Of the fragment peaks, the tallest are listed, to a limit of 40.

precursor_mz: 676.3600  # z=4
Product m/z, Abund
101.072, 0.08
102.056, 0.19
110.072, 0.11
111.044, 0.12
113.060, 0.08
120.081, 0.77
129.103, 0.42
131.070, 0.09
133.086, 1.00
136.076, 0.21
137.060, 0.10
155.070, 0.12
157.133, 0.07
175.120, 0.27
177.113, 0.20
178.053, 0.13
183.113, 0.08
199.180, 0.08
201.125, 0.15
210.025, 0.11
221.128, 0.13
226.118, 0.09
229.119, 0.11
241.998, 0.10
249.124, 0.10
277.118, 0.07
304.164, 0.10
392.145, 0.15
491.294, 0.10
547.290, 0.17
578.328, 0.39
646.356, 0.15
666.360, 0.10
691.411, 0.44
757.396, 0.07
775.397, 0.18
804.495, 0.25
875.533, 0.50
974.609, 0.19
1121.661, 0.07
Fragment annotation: 102.06 is Imm-E | 120.08 is Imm-F | 175.12 is y1 | 183.11 is int. IS-18 | 201.13 is int. IS | 221.13 is int. TF-28 | 226.12 is b2-18 | 229.12 is int. VE | 249.12 is int. TF | 277.12 is int. FE | 304.16 is int. GFV | 392.15 is int. FED | 491.29 is y4 | 547.29 is b5 | 578.33 is y5 | 646.36 is b6 | 691.41 is y6 | 757.40 is b7-18 | 775.40 is b7 | 804.50 is y7 | 875.53 is y8 | 974.61 is y9 | 1121.66 is y10
Plausible peptides: {"DKGFVVEVNTTFEDFVAIISSTKR": 0.90}
Formula: C122H192N30O39; Theoretical neutral mass: 2701.3963 Da; Species: Homo sapiens; Stretches of unproven order: D1-V5, V8-D14, S21-K23

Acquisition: Source organism: Homo sapiens. Recorded for this sample: material: peripheral blood mononuclear cells; treatment: untreated control; extract: nuclear proteins; method: Q Exactive LC-MS/MS. For digestion, trypsin was used. Fragmentation: HCD.